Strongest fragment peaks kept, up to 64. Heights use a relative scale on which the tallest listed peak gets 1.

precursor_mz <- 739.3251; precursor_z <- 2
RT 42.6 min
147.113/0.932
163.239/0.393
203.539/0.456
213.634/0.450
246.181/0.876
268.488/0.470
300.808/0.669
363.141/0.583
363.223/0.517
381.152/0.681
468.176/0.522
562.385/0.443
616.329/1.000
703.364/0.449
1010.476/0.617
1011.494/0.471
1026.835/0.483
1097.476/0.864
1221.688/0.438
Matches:
1) ENHSC[Carbamidomethyl]FSPGSEVK	almost certain
PTMs: carbamidomethylation on C5; Molecular formula: C61H92N18O23S; Calculated mass: 1476.6303 Da; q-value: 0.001; Protein's organism: Rattus norvegicus; Observed mass: 1476.636 Da; Residues the ladder does not order: E1-H3, C5-F6, P8-E11
Peak assignments:
147.113/0.932 "y(1)"
163.239/0.393 "n/a"
203.539/0.456 "n/a"
213.634/0.450 "n/a"
246.181/0.876 "y(2)"
268.488/0.470 "n/a"
300.808/0.669 "n/a"
363.141/0.583 "b(3)-H2O"
363.223/0.517 "n/a"
381.152/0.681 "b(3)"
468.176/0.522 "b(4)"
562.385/0.443 "n/a"
616.329/1.000 "y(6)"
703.364/0.449 "y(7)"
1010.476/0.617 "y(9)"
1011.494/0.471 "n/a"
1026.835/0.483 "n/a"
1097.476/0.864 "y(10)"
1221.688/0.438 "n/a"

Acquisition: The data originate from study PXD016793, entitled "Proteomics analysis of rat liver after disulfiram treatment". The sample material stems from Rattus norvegicus. Sample conditions: strain: Sprague-Dawley; material: liver; treatment: none (standard diet alone); dose: 0 mg/kg body weight; medium: standard diet; time: 12 weeks. Proteins were proteolysed with trypsin. The instrument was Q Exactive, and the fragmentation method was HCD.